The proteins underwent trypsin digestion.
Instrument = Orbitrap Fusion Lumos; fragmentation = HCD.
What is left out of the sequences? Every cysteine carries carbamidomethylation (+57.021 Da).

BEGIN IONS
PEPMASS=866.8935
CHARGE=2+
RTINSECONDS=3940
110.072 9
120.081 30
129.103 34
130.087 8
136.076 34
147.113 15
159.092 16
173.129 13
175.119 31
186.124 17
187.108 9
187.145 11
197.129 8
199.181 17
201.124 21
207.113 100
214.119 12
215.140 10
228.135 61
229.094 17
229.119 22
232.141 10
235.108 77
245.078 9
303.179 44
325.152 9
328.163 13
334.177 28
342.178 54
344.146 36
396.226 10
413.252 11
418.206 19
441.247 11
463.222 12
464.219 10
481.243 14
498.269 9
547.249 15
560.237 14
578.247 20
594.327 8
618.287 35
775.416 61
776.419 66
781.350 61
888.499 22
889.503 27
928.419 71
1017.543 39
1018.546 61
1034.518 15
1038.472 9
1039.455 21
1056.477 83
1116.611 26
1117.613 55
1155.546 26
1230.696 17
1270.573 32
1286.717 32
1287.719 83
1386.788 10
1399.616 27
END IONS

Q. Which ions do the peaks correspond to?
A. 175.119 (y1); 232.141 (y2); 303.179 (y3); 418.206 (y4); 547.249 (y5); 618.287 (y6); 781.350 (y7); 928.419 (y8); 1056.477 (y9); 1155.546 (y10); 1270.573 (y11); 1399.616 (y12); 235.108 (b2); 334.177 (b3); 463.222 (b4); 578.247 (b5); 1038.472 (y9-18); 1039.455 (y9-17); 560.237 (b5-18); 207.113 (a2); 201.124 (internal VE-28); 228.135 (internal VQ); 229.119 (internal VE); 245.078 (internal ED); 344.146 (internal VED); 120.081 (imm. F); 136.076 (imm. Y)

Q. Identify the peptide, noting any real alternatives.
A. SFVEDVQFYAEDAGR 0.99

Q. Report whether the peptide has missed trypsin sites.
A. Missed cleavages: none.